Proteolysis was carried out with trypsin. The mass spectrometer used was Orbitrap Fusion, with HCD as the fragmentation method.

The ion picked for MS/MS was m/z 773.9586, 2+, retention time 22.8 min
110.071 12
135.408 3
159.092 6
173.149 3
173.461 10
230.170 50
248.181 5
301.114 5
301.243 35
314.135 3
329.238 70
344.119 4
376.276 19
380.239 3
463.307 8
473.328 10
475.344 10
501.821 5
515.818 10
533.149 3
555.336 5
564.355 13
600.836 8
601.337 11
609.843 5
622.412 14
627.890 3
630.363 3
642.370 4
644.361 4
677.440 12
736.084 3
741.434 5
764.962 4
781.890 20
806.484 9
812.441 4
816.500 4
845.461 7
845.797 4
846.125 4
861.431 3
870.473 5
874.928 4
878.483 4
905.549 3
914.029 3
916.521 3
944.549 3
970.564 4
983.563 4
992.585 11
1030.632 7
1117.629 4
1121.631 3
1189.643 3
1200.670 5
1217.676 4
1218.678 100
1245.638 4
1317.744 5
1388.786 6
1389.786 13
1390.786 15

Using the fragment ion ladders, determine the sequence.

The precursor ion at m/z 773.9586 carries charge 2+, so its neutral mass is 1545.903 Da.

The y series is read from the C-terminus and starts from water plus a proton (19.018):
y1 376.276: +357.258 = K(+229.16)
y2 463.307: +87.031 = S
y3 564.355: +101.048 = T
y4 677.440: +113.085 = L/I
y5 806.484: +129.044 = E
y6 905.549: +99.065 = V
y7 992.585: +87.036 = S
y8 1121.631: +129.046 = E
y9 1218.678: +97.047 = P
MH+ minus the last y ion: 328.23 = V with the terminal +229.16

From the N-terminus, the b series, with one proton (1.007) as its origin:
b1 329.238: +328.231 = V with the terminal +229.16
b3 555.336: +226.098 = possibly E + P (order not shown)
b4 642.370: +87.034 = S
b5 741.434: +99.064 = V
b6 870.473: +129.039 = E
b7 983.563: +113.090 = L/I
Gap from the last b ion to MH+ - H2O: 545.34 = a gap of unknown composition

The match is [+229.1629]-VPESVELTSK[+229.1629] (calculated mass 1545.902 Da). The mass differences alone cannot distinguish L from I.

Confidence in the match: 0.99
Peak identities: 1218.678 is y9, 329.238 is b1, 230.170 is intact tag, 301.243 is a1, 376.276 is y1, 564.355 is y3, 677.440 is y4, 992.585 is y7, 601.337 is y9-H2O 2+ 13C, 806.484 is y5, 600.836 is y9-H2O 2+, 463.307 is y2, 1200.670 is y9-H2O, 609.843 is y9 2+, 870.473 is b6, 555.336 is b3, 741.434 is b5, 983.563 is b7, 642.370 is b4, 1121.631 is y8, 905.549 is y6, 314.135 is int(PES)